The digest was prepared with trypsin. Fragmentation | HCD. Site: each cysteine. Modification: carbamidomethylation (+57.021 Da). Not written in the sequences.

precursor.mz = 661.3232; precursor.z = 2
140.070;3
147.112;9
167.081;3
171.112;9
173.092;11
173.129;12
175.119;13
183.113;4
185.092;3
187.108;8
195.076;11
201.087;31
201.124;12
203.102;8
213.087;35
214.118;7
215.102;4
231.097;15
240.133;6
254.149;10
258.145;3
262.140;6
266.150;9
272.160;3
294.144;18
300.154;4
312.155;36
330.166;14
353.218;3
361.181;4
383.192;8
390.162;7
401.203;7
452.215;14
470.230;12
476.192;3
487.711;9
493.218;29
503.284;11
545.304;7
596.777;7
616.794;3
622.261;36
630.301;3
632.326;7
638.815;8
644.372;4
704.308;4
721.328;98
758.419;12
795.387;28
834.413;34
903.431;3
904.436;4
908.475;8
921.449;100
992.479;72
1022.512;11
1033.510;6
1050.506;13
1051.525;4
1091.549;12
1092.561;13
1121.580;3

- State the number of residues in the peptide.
  Length: 12 residues.

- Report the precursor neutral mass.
  The expression (m/z − 1.00728) × 2 evaluates to 1320.632 Da.

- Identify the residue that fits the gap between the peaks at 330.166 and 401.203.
  The interval measures 71.037 and matches alanine (A), residue mass 71.037.

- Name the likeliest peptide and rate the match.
  ETVASIVESCAR - very high

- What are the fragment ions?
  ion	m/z
y8	921.449
y6	721.328
y9	992.479
y5	622.261
b3-H2O	312.155
b2-H2O	213.087
y7	834.413
y4	493.218
b2	231.097
b3	330.166
y10 iso1	1092.561
y1	175.119
internal-TV	201.124
y10	1091.549
internal-TV-CO	173.129
internal-TVA-H2O	254.149
internal-VA	171.112
b4-H2O	383.192
a2	203.102
b4	401.203
internal-VAS-H2O	240.133
internal-TV-H2O	183.113
y6-NH3	704.308
internal-TVA	272.160
internal-VAS	258.145
y4-NH3	476.192
y8-H2O	903.431
Likely co-fragmented peptide: AEVNIYEGALDK/2 at m/z 661.34, with y1 147.112, b2 201.087, y2 262.140, b3 300.154, y5 503.284, y6 632.326, y7 795.387, y8 908.475, y9 1022.512, y10 1121.580